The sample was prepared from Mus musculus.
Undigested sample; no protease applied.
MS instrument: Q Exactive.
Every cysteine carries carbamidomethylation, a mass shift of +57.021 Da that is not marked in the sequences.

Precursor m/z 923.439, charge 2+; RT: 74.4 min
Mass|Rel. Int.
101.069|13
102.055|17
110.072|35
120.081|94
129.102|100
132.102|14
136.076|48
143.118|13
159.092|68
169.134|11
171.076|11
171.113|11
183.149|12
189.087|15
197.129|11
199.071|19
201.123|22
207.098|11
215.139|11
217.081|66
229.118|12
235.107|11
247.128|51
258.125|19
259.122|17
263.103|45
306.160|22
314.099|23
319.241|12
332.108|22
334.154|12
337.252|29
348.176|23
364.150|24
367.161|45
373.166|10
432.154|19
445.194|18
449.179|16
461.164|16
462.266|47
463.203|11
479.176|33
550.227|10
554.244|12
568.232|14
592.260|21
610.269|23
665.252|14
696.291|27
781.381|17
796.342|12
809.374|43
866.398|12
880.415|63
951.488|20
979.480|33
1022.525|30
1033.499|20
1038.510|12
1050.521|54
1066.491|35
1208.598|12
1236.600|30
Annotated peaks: 120.081 = F immonium; 159.092 = W immonium; 1050.521 = b11; 247.128 = y2; 367.161 = internal PPGD; 479.176 = internal FDTD; 979.480 = b10; 1236.600 = b12; 1022.525 = a11; 364.150 = internal FDT; 348.176 = y3; 314.099 = internal DTD-H2O; 610.269 = y5; 332.108 = internal DTD; 592.260 = y5-H2O; 951.488 = a10; 1033.499 = b11-NH3; 445.194 = y4-H2O; 449.179 = internal WFD; 132.102 = y1; 568.232 = internal PPGDSN; 101.069 = Q immonium; 143.118 = a2; 866.398 = b9; 1208.598 = a12; 229.118 = y2-H2O; 171.113 = b2; 463.203 = y4; 550.227 = internal WFDT
ID: GLPPGDSNQLAWFDTDL, probability 99%
Molecular formula: C83H120N20O28
Matched intensity: 47%
Bond coverage: 9 of 16
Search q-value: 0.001
Observed mass: 1844.863 Da